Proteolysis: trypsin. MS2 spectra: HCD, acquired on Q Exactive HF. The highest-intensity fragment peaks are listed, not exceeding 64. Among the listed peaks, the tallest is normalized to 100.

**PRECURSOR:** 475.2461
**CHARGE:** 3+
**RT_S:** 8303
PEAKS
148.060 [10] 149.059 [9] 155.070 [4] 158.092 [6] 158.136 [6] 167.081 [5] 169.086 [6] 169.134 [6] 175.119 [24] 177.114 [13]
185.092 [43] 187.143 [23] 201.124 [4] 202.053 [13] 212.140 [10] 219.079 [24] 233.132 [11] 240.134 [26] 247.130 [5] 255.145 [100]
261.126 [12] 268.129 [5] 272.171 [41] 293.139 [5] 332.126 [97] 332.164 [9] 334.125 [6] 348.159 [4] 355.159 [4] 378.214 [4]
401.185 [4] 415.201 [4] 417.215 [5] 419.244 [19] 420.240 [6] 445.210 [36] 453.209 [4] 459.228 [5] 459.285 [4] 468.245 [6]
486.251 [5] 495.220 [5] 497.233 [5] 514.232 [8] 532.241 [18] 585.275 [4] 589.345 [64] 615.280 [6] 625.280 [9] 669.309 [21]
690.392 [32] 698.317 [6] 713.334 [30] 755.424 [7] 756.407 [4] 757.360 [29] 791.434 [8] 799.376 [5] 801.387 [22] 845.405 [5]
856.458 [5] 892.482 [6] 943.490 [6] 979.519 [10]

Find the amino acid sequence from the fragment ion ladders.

For precursor m/z 475.2461 and charge 3+: neutral mass 1422.716 Da.

y series from the C-terminal end, starting value H2O + H+ (19.018):
y1 175.119: +156.101 = R
y2 272.171: +97.052 = P
y3 419.244: +147.073 = F
y5 589.345: +170.101 = a gap that fits A + V, or G + L/I (order open)
y6 690.392: +101.047 = T
y7 791.434: +101.042 = T
y8 892.482: +101.048 = T
y9 979.519: +87.037 = S
From the last y ion to the intact peptide (MH+): 444.20 = a gap (residues unknown)

Reading from the N-terminal end, the b series starts at a proton (1.007):
b2 185.092: +184.085 = a gap that fits P + S (order open)
b3 332.126: +147.034 = M(+15.99)
b4 445.210: +113.084 = L/I
b5 532.241: +87.031 = S

The steps fix <184.085>M(ox)LSTTT<170.101>FPR, where a mass stands for residues that they leave open. Read L as L or I.

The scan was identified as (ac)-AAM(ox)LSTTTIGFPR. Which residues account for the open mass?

(ac)-AA weighs 184.085, for the gap of 184.085.
IG weighs 170.106, for the gap of 170.101.
The peptide's calculated mass is 1422.718 Da.

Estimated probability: 0.99
Assignments: y1 175.119, y2 272.171, y3 419.244, y5 589.345, y6 690.392, y7 791.434, y8 892.482, y9 979.519, b2 185.092, b3 332.126, b4 445.210, b5 532.241, y1-NH3 158.092, y2-NH3 255.145, y4-NH3 459.228, b2-H2O 167.081, b3-CH4SO 268.129, b5-CH4SO 468.245, b5-H2O 514.232, b6-H2O 615.280, a4 417.215, int. LS 201.124, int. AM(ox) 219.079, int. M(ox)L-CO 233.132, int. M(ox)L 261.126, int. AM(ox)L 332.164, int. M(ox)LS 348.159